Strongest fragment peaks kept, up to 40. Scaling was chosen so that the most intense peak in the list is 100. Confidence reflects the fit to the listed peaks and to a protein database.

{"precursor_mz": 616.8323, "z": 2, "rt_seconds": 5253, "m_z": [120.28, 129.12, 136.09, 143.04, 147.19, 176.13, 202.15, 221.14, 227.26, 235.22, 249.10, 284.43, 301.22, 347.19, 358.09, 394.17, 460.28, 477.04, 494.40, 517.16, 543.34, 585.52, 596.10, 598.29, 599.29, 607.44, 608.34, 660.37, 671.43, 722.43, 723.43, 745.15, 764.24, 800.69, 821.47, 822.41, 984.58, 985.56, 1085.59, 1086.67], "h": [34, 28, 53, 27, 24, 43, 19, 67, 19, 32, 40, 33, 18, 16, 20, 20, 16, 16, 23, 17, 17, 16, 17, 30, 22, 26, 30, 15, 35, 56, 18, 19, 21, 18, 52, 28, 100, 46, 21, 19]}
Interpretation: FTYVDIFSIK
Reliability: 99%
Mods: none
Elemental formula: C61H89N11O16
Theoretical neutral mass: 1231.6489 Da
Mass error: +0.9 ppm
Bond coverage: 8 of 9
Peak annotations: y1 147.19, y3 347.19, y4 494.40, y5 607.44, y6 722.43, y7 821.47, y8 984.58, y9 1085.59, y9++ 543.34, b2 249.10, y1-H2O 129.12, b3-H2O 394.17, a2 221.14, a5 598.29, immonium Y 136.09, y6 isotope 723.43, y7 isotope 822.41, y8 isotope 985.56

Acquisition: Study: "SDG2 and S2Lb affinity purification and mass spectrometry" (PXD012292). The sample was sourced from Arabidopsis thaliana. Affinity purification-mass spectrometry was used to identify proteins interacting with the Arabidopsis histone H3K4 methyltransferase SDG2 and the COMPASS-like subunit S2Lb. Immunoprecipitates from myc-SDG2 and S2Lb-GFP expressing seedlings were compared with wild-type seedling controls across biological replicates. The sample: material: seedlings; time: 10 days old. Protein cleavage by trypsin. Instrument of acquisition: Orbitrap Fusion. Low-resolution MS/MS; allow 0.5 m/z on fragment masses.